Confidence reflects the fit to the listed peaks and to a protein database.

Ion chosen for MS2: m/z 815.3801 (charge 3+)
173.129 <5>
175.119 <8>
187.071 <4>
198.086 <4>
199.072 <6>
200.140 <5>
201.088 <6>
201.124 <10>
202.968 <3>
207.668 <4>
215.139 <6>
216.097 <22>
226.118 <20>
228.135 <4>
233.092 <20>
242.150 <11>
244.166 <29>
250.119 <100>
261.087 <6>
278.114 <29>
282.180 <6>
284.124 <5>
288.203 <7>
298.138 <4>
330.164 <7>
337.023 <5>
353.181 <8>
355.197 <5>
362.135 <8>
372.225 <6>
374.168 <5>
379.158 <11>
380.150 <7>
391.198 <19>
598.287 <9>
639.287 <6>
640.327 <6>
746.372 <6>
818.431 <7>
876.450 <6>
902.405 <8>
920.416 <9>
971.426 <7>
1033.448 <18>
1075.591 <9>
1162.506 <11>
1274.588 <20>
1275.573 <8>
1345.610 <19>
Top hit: NYISQYSEIAIQMMMHMQPK selected as M+1
How sure: 0.85
Also possible: other, 0.15
PTMs: none; Intensity explained: 60%; Cleavages seen: 8 of 19; Organism: Homo sapiens; Observed mass: 2443.118 Da (M+1 peak); Residues the ladder does not order: N1-Y2, S4-A10, I11-Q12, H16-M17, P19-K20
Fragment assignments:
* 244.166 = y2
* 372.225 = y3
* 640.327 = y5
* 902.405 = y7
* 1033.448 = y8
* 1274.588 = y10
* 278.114 = b2
* 391.198 = b3
* 355.197 = y3-NH3
* 261.087 = b2-NH3
* 374.168 = b3-NH3
* 250.119 = a2
* 173.129 = internal IS-CO
* 198.086 = internal SQ-H2O
* 201.124 = internal IS
* 216.097 = internal SQ
* 226.118 = internal QP
* 242.150 = internal IQ
* 330.164 = internal SEI

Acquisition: In terms of species, the sample is from Homo sapiens. Sample conditions: material: colon mucosa biopsy; clinical group: rheumatoid arthritis, gastrointestinal healthy; method: label-free LC-MS/MS, Q Exactive Plus, positive DDA. Proteins were proteolysed with trypsin. Fragmentation | HCD.